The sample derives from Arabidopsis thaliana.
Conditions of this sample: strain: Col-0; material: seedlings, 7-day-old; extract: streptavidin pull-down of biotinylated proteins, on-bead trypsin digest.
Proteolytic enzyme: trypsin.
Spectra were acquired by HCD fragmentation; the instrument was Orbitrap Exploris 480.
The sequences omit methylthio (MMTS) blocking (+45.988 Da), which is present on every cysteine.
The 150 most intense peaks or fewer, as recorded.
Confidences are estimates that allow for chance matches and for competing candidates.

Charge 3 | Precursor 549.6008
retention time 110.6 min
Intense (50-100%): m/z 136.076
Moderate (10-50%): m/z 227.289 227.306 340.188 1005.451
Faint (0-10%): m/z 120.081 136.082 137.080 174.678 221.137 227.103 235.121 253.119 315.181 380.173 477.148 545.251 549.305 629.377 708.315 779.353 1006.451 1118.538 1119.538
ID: HPYFYAPELLYYA (99%)
Modifications: none
Calculated monoisotopic mass: 1645.7817 Da
Protein: Albumin (ALB, P02769)
Residues: 169-181
Organism: Bos taurus
Termini: one end was not made by the enzyme
Order not fixed by the main ion series: H1-P2, Y3-F4, P7-E8, L10-Y11, Y12-A13
Assigned peaks: 120.08 imm(F), 136.08 imm(Y), 137.08 imm(Y) M+1, 227.10 int(PE), 235.12 b2, 253.12 y2, 340.19 int(PEL), 380.17 b3-H2O, 545.25 b4, 708.32 b5, 779.35 b6, 1005.45 b8, 1006.45 b8 M+1, 1118.54 b9, 1119.54 b9 M+1